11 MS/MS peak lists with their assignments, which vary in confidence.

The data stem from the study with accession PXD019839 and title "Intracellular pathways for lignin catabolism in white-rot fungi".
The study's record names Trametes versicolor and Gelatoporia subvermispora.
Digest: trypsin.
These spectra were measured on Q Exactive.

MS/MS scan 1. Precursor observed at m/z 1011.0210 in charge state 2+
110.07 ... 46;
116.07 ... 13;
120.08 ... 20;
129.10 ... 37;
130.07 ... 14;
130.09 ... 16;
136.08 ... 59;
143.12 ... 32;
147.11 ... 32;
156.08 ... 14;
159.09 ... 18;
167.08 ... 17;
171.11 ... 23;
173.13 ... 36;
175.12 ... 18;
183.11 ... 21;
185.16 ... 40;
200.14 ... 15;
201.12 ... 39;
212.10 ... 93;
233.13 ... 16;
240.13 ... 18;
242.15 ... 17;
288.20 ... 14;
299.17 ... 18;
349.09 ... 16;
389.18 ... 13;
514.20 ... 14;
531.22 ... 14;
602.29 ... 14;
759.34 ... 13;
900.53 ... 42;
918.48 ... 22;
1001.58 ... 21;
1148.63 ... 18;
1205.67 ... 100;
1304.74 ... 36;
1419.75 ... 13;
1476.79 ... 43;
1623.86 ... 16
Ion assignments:
- y1 +R, 175.12
- y2 +L, 288.20
- y9, 900.53
- y10 +T, 1001.58
- y12 +GF, 1205.67
- y13 +V, 1304.74
- y14 +N(deam), 1419.75
- y15 +G, 1476.79
- y16 +F, 1623.86
- int. PNFGN(deam), 531.22
- imm(F), 120.08
Candidate sequences:
1. ANPNFGN(deam)VGFTGGINSAILR with an M+1 precursor	0.90

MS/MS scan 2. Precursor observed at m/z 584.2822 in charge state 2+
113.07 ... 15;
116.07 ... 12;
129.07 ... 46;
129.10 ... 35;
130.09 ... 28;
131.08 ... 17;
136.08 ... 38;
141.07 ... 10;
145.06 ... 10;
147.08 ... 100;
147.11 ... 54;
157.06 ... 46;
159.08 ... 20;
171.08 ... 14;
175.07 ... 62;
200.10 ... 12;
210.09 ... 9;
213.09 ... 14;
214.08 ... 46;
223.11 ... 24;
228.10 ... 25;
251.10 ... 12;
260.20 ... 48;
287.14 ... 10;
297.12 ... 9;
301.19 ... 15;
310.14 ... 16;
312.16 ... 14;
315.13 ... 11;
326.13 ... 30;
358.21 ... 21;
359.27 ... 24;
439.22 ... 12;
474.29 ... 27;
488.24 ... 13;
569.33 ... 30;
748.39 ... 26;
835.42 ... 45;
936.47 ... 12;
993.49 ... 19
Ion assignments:
- y1 +K, 147.11
- y3 +PG, 301.19
- y4 +G, 358.21
- y1-H2O, 129.10
- y1-NH3, 130.09
- b2-CH4SO, 141.07
Candidate sequences:
1. M(ox)GDQTFLGPGK with an M+1 precursor	0.60

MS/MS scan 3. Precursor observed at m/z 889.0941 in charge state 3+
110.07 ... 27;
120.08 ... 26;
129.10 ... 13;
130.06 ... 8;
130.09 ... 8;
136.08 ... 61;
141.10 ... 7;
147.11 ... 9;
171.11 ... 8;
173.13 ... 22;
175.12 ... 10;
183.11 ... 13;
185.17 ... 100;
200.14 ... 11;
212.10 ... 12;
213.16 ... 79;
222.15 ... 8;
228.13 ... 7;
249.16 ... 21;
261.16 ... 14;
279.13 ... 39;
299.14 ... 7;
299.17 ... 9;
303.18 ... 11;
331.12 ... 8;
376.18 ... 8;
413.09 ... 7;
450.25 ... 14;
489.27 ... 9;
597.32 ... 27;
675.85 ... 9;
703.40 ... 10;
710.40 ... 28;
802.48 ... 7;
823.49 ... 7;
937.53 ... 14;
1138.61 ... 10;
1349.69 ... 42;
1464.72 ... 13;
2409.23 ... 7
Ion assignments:
- y1 +K, 147.11
- y2 +N, 261.16
- y3 +D, 376.18
- y4 +L, 489.27
- y6 +TI, 703.40
- y7 +V, 802.48
- y1-H2O, 129.10
- y1-NH3, 130.09
- a2, 249.16
- int. TDN, 331.12
- imm(F), 120.08
- imm(Y), 136.08
Candidate sequences:
1. LYFGSATDNSELTDNAYVTILDNK with an M+1 precursor	0.60
2. LYFGSATDN(deam)SELTDNAYVTILDNK	0.15
3. LYFGSATDNSELTDN(deam)AYVTILDNK	0.15

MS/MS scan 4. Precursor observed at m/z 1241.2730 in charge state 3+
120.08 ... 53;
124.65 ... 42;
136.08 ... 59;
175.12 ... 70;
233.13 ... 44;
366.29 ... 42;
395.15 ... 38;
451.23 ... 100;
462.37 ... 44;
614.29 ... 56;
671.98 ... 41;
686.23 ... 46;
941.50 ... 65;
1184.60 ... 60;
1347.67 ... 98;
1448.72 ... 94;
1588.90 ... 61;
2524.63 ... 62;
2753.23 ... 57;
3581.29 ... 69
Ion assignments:
- y1 +R, 175.12
- y3 +FE, 451.23
- y4 +Y, 614.29
- y7 +TLL, 941.50
- y9 +QD, 1184.60
- y10 +Y, 1347.67
- y11 +T, 1448.72
- imm(F), 120.08
- imm(Y), 136.08
Candidate sequences:
1. LSPYYSADDLSFTAAQSTLQLTYQDTLLYFER with an M+1 precursor	0.55

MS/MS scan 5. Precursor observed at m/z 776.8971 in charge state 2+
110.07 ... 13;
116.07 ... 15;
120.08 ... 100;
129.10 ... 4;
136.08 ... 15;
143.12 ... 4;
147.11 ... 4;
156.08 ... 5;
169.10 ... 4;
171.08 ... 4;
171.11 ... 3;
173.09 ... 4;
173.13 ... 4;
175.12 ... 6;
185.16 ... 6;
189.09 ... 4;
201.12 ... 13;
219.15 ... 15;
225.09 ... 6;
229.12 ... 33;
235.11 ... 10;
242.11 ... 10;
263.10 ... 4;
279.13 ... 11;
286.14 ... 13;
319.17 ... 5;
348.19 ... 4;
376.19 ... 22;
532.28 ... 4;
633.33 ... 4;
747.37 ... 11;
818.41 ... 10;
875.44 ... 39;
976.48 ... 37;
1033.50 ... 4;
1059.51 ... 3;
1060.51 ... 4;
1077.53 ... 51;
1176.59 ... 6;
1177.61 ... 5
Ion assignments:
- y1 +R, 175.12
- y3 +GS, 319.17
- y5 +NV, 532.28
- y6 +T, 633.33
- y7 +N, 747.37
- y8 +A, 818.41
- y9 +G, 875.44
- y10 +T, 976.48
- y11 +T, 1077.53
- y12 +V, 1176.59
- b2 +LD, 229.12
- b3 +F, 376.19
- y11-H2O, 1059.51
- y11-NH3, 1060.51
- a2, 201.12
- a3, 348.19
- int. DF-CO, 235.11
- int. DF, 263.10
- imm(F), 120.08
Candidate sequences:
1. LDFVTTGANTNVGSR with an M+1 precursor	0.99

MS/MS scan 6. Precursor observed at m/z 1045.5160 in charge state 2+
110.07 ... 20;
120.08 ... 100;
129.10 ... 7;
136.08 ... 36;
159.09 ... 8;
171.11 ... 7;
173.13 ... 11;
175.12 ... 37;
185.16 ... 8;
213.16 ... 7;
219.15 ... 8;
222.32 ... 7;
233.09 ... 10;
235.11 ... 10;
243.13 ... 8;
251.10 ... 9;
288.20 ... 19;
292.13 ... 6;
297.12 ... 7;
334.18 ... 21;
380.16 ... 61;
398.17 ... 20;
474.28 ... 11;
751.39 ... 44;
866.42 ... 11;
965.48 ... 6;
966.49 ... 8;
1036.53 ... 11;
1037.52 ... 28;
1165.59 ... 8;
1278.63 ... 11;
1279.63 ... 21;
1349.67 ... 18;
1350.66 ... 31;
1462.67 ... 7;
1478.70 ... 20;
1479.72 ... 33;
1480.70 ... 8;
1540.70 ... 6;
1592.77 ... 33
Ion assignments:
- y1 +R, 175.12
- y2 +I, 288.20
- y3 +W, 474.28
- y5 +NY, 751.39
- y6 +D, 866.42
- y7 +V, 965.48
- y8 +A, 1036.53
- y10 +NQ, 1278.63
- y11 +A, 1349.67
- y12 +E, 1478.70
- b2 +YS, 251.10
- b3 +F, 398.17
- b2-H2O, 233.09
- b3-H2O, 380.16
- int. AV, 171.11
- int. VL-CO, 185.16
- int. VL, 213.16
- int. SF, 235.11
- int. LE, 243.13
- int. SFV, 334.18
- imm(F), 120.08
- imm(Y), 136.08
- imm(W), 159.09
- y7 iso1, 966.49
- y8 iso1, 1037.52
- y10 iso1, 1279.63
- y11 iso1, 1350.66
Candidate sequences:
1. YSFVLEANQAVDNYWIR with an M+2 precursor	0.95

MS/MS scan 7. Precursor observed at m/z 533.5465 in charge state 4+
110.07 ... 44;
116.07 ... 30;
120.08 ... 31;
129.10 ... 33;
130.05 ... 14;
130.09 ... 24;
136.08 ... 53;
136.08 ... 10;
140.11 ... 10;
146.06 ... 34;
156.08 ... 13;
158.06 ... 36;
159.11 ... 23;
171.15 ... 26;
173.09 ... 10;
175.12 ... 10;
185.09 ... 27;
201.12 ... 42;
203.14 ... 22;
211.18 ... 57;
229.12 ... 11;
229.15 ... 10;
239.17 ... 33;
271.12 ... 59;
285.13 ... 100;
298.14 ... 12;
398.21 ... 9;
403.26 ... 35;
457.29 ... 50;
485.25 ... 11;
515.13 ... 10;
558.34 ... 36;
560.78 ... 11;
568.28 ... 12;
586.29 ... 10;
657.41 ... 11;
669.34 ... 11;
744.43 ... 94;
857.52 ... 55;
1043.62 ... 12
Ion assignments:
- y1 +R, 175.12
- y4 +PGK, 457.29
- y4²⁺, 229.15
- y5 +T, 558.34
- y6 +V, 657.41
- y7 +S, 744.43
- y8 +I, 857.52
- y10 +SV, 1043.62
- b4, 398.21
- b5 +S, 485.25
- b6 +T, 586.29
- b6-H2O, 568.28
- b7-H2O, 669.34
Candidate sequences:
1. GRSPSTTTADLSVISVTPGKR with an M+1 precursor	0.99

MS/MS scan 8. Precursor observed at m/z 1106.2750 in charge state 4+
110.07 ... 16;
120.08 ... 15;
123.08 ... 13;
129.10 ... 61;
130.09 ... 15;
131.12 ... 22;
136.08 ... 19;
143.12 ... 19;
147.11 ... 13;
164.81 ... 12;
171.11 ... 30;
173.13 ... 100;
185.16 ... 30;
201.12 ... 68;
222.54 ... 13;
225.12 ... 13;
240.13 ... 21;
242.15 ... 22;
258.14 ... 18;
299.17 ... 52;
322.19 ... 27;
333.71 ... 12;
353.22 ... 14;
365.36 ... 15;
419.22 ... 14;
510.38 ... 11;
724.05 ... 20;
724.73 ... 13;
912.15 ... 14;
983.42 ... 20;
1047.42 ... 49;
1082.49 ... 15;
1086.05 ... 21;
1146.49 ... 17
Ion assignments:
- y2 +FR, 322.19
- y8, 1047.42
- y9 +V, 1146.49
- b2 +TV, 201.12
- b20²⁺, 1086.05
- y8-CH4SO, 983.42
- y9-CH4SO, 1082.49
- a2, 173.13
- int. NAI, 299.17
- imm(F), 120.08
Candidate sequences:
1. TVVDKPTN(deam)KPSQQVLSDFNAIDSSSTTEGDIVSFM(ox)DNDFR	0.20
2. TVVDKPTNKPSQQVLSDFN(deam)AIDSSSTTEGDIVSFM(ox)DNDFR	0.15
3. TVVDKPTNKPSQQVLSDFNAIDSSSTTEGDIVSFM(ox)DNDFR with an M+1 precursor	0.10
4. TVVDKPTNKPSQQ(deam)VLSDFNAIDSSSTTEGDIVSFM(ox)DNDFR	0.05

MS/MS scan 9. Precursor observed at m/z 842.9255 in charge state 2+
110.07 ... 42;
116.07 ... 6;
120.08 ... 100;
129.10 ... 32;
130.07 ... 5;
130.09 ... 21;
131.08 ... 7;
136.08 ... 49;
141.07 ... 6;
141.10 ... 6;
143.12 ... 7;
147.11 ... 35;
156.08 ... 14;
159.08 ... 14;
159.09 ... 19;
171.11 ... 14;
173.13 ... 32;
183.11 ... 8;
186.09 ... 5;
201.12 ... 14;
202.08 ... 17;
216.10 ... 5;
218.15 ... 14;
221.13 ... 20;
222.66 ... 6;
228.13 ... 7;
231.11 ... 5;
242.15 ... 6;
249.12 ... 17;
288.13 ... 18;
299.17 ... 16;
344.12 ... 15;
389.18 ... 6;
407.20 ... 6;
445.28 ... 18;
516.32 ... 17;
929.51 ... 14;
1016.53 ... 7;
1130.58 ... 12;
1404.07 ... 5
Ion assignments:
- y1 +K, 147.11
- y2 +A, 218.15
- y4 +NL, 445.28
- y5 +A, 516.32
- y9, 929.51
- y10 +S, 1016.53
- y11 +N, 1130.58
- b2 +GT, 159.08
- b4 +FT, 407.20
- y1-H2O, 129.10
- y1-NH3, 130.09
- y2-NH3, 201.12
- b2-H2O, 141.07
- b3-H2O, 288.13
- b4-H2O, 389.18
- a2, 131.08
- int. AN, 186.09
- int. NS, 202.08
- int. TF-CO, 221.13
- int. NL, 228.13
- int. TF-H2O, 231.11
- int. QI, 242.15
- int. TF, 249.12
- int. IAN, 299.17
- imm(F), 120.08
Candidate sequences:
1. GTFTFNSGDQIANLAK with an M+1 precursor	0.99

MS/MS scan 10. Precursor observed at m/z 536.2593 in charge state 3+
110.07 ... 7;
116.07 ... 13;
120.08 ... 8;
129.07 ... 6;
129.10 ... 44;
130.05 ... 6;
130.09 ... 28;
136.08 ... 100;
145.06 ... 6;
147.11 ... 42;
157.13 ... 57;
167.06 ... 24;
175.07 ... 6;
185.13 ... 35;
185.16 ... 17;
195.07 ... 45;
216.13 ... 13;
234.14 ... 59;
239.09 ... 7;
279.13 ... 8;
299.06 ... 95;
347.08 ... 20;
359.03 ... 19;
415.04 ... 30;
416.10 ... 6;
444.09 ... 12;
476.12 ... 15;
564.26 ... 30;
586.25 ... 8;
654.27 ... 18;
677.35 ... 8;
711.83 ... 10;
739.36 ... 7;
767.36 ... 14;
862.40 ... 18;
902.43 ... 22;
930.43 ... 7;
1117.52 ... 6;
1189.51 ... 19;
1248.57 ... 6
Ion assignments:
- y1 +K, 147.11
- y2 +S, 234.14
- y6, 564.26
- y7 +L, 677.35
- y12, 1248.57
- y14²⁺ +SS, 711.83
- b2 +LA, 185.13
- b7, 654.27
- b8 +L, 767.36
- b9 +Y, 930.43
- y1-H2O, 129.10
- y1-NH3, 130.09
- y2-H2O, 216.13
- a2, 157.13
- a8, 739.36
- a9, 902.43
- int. SG, 145.06
- int. SS, 175.07
- imm(Y), 136.08
Candidate sequences:
1. LASSGSELYLGGTDSK, carrying a sodium ion in place of a proton (+21.982 Da) at an undetermined site	0.90

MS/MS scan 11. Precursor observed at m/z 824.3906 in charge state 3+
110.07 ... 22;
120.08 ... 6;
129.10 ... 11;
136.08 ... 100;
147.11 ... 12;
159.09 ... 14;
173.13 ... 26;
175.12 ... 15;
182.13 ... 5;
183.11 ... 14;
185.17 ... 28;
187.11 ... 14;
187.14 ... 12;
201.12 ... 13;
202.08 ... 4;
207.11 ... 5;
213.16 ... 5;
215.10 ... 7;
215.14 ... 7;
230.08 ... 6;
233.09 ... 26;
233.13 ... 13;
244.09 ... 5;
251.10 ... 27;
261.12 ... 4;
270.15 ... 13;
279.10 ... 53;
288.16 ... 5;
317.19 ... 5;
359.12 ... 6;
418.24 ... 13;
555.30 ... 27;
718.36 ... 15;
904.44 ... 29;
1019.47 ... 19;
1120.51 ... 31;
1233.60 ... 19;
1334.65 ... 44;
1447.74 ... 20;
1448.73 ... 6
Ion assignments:
- y1 +R, 175.12
- y3 +AA, 317.19
- y4 +T, 418.24
- y5 +H, 555.30
- y6 +Y, 718.36
- y7 +W, 904.44
- y8 +D, 1019.47
- y9 +T, 1120.51
- y10 +L, 1233.60
- y11 +T, 1334.65
- y12 +I, 1447.74
- b2 +YD, 279.10
- a2, 251.10
- int. TV-CO, 173.13
- int. TV-H2O, 183.11
- int. VI-CO, 185.17
- int. DV-CO, 187.11
- int. IT-CO, 187.14
- int. TV, 201.12
- int. DN-CO, 202.08
- int. VI, 213.16
- int. DV, 215.10
- int. IT, 215.14
- int. DN, 230.08
- int. NE, 244.09
- int. STV-H2O, 270.15
- int. STV, 288.16
- int. DNE, 359.12
- imm(H), 110.07
- imm(Y), 136.08
- imm(W), 159.09
Candidate sequences:
1. YDVDNESTVITLTDWYHTAAR with an M+1 precursor	0.95